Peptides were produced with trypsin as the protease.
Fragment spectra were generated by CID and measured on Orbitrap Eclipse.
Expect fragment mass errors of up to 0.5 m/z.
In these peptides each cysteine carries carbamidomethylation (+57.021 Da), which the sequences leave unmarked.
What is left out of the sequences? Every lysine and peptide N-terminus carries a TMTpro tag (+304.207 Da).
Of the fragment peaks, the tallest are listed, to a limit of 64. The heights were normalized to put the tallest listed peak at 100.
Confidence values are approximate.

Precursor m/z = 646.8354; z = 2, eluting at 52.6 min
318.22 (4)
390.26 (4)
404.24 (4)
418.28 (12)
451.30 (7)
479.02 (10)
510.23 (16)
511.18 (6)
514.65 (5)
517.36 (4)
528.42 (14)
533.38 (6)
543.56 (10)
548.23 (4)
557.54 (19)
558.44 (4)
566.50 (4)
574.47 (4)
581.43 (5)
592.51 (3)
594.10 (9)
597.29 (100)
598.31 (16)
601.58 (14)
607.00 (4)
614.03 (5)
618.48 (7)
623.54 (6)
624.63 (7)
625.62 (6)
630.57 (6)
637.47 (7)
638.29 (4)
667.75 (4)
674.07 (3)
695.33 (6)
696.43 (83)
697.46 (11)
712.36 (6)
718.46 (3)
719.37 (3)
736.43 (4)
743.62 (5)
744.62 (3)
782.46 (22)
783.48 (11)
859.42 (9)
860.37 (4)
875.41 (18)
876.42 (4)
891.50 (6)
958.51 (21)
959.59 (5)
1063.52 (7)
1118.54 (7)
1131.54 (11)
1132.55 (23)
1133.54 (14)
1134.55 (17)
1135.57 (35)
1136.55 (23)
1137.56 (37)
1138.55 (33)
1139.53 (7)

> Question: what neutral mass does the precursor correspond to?
Multiplying (m/z − 1.00728) by 2 gives a neutral mass of 1291.656 Da.

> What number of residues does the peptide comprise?
Number of residues: 7.

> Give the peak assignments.
m/z 390.26: a1
m/z 418.28: b1
m/z 581.43: b2
m/z 597.29: y4
m/z 598.31: y4 isotope
m/z 695.33: y5-NH3
m/z 696.43: b3
m/z 697.46: b3 isotope
m/z 712.36: y5
m/z 859.42: b4
m/z 860.37: b4 isotope
m/z 875.41: y6
m/z 876.42: y6 isotope
m/z 958.51: b5
m/z 959.59: b5 isotope
m/z 1118.54: b6

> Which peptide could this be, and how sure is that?
LYDYVCR
Confidence: 98%
Other candidates: none in contention